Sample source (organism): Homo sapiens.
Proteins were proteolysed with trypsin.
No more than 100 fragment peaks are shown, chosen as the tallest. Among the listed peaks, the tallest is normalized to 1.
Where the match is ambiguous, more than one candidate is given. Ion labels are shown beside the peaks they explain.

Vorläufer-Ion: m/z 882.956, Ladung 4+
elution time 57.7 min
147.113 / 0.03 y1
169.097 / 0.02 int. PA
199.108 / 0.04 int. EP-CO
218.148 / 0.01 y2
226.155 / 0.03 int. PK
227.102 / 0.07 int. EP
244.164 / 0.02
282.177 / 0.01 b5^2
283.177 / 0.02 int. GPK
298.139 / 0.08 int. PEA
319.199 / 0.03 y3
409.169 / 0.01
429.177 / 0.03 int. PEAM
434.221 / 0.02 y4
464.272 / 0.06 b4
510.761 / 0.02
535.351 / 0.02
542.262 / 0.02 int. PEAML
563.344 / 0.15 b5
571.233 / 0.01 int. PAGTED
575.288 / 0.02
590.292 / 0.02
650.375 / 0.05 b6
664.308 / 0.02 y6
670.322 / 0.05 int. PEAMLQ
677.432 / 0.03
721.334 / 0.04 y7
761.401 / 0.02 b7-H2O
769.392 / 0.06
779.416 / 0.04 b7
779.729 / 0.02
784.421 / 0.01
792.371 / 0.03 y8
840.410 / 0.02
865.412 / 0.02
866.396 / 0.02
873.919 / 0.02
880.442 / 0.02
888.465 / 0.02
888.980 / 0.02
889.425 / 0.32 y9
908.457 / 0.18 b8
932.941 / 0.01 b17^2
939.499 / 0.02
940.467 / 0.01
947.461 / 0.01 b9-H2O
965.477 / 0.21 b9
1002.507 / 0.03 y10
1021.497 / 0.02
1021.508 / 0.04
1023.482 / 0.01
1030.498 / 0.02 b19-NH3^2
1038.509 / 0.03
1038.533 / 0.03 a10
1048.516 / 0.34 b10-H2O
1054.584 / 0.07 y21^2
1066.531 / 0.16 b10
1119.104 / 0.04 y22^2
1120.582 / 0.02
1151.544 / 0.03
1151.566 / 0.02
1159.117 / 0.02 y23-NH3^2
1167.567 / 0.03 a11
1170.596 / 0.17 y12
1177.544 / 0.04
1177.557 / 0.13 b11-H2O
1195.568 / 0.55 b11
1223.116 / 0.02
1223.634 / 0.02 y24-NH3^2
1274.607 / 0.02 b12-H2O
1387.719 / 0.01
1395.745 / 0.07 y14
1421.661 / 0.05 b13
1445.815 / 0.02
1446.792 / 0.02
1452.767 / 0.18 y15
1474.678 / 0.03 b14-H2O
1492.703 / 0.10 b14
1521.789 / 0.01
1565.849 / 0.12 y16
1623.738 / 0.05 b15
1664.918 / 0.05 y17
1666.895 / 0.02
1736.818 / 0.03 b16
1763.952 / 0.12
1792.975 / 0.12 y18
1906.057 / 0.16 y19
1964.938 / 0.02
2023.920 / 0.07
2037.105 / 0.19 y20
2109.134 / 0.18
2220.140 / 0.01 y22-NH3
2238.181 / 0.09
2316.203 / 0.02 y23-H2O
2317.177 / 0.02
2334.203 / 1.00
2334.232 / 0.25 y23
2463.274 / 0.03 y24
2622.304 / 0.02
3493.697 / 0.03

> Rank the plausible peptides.
ARVHVSEEGTEPEAMLQVLGPKPALPAGTEDTAK, probability 0.98

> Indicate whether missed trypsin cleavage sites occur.
The count is 1, after R2.

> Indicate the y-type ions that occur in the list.
y1, y2, y3, y4, y6, y7, y8, y9, y10, y12, y14, y15, y16, y17, y18, y19, y20, y21, y22, y23 and y24.

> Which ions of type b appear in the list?
b4, b5, b6, b7, b8, b9, b10, b11, b13, b14, b15, b16 and b17.